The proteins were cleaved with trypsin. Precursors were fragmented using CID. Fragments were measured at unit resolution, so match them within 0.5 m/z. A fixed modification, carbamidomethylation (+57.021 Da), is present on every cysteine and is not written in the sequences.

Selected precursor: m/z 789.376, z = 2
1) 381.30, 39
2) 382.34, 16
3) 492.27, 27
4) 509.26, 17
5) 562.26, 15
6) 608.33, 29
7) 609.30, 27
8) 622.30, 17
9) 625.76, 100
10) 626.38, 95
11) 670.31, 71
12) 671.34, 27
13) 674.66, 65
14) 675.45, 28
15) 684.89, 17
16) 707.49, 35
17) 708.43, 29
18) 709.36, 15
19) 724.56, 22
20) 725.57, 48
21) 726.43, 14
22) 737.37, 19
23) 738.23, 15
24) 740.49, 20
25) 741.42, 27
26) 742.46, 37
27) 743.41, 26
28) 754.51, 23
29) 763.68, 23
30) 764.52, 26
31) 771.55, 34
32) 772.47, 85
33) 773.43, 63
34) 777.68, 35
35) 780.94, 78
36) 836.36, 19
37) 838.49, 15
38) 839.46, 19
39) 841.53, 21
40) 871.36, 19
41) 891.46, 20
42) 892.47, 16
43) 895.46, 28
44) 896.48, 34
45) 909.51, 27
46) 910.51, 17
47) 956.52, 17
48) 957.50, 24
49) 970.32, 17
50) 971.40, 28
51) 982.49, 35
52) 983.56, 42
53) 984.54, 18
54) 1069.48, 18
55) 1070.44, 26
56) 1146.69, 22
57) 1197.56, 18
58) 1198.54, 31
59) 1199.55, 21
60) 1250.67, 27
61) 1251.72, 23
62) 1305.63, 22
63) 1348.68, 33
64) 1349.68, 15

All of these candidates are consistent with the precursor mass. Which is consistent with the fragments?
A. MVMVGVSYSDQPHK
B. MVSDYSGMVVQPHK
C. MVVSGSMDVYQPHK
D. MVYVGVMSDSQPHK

The peptide is MVSDYSGMVVQPHK (B).

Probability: 99%
Peaks accounted for: 381.30 = y3 | 509.26 = y4 | 608.33 = y5 | 674.66 = y12^2+ | 707.49 = y6 | 838.49 = y7 | 871.36 = b8 | 895.46 = y8 | 970.32 = b9 | 982.49 = y9 | 1069.48 = b10 | 1197.56 = b11